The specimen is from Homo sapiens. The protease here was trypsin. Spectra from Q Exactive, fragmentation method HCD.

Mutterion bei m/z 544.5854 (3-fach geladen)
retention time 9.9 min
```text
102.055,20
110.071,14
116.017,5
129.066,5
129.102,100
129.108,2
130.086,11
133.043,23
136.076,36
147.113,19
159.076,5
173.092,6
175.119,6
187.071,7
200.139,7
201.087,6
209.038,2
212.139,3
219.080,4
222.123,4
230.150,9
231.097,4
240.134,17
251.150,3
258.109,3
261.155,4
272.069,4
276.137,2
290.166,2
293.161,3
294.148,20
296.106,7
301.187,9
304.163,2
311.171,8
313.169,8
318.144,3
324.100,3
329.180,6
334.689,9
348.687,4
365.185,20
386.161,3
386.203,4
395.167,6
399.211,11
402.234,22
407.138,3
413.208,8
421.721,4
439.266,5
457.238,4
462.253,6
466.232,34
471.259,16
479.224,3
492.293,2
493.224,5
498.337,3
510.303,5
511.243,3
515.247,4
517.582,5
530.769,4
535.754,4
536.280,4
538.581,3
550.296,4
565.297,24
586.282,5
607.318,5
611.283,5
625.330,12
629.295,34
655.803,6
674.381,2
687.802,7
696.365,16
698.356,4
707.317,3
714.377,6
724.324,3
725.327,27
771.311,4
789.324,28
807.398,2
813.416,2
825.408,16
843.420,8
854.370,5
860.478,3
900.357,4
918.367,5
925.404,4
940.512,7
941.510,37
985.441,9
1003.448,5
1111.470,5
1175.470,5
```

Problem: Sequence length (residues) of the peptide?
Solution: 14 residues.

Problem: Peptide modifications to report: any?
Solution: Yes, it is modified: carbamidomethylation on C9 and oxidation on M13.

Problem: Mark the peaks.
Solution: {"147.113": "y1 +K", "294.148": "y2 +M(ox)", "365.185": "y3 +A", "466.232": "y4 +T", "629.295": "y5 +Y", "789.324": "y6 +C(cam)", "395.167": "y6++", "918.367": "y7 +E", "1175.470": "y10 +ADA", "687.802": "y12++ +AK", "329.180": "b3 +EKA", "714.377": "b7", "843.420": "b8 +E", "1003.448": "b9 +C(cam)", "129.102": "y1-H2O", "130.086": "y1-NH3", "276.137": "y2-H2O", "402.234": "y4-CH4SO", "565.297": "y5-CH4SO", "611.283": "y5-H2O", "725.327": "y6-CH4SO", "771.311": "y6-H2O", "386.161": "y6-H2O++", "854.370": "y7-CH4SO", "900.357": "y7-H2O", "925.404": "y8-CH4SO", "1111.470": "y10-CH4SO", "655.803": "y12-CH4SO++", "240.134": "b2-H2O", "311.171": "b3-H2O", "439.266": "b4-H2O", "510.303": "b5-H2O", "625.330": "b6-H2O", "313.169": "b6-H2O++", "696.365": "b7-H2O", "348.687": "b7-H2O++", "825.408": "b8-H2O", "413.208": "b8-H2O++", "985.441": "b9-H2O", "493.224": "b9-H2O++", "102.055": "a1", "230.150": "a2", "301.187": "a3", "538.581": "p-H2O+++", "159.076": "AD-CO internal", "173.092": "TA internal", "187.071": "AD internal", "200.139": "KA internal", "201.087": "AE internal", "219.080": "AM(ox) internal", "258.109": "ADA internal", "296.106": "C(cam)Y-CO internal", "324.100": "C(cam)Y internal", "386.203": "AKAD internal", "133.043": "immonium C(cam)", "136.076": "immonium Y"}

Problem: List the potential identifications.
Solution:
#1 EKAKADAEC(cam)YTAM(ox)K (confidence 99%)

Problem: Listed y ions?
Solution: y1, y2, y3, y4, y5, y6, y7, y10 and y12.

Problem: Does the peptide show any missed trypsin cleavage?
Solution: 2 skipped, after K2 and K4.

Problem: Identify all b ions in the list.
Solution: b3, b7, b8 and b9.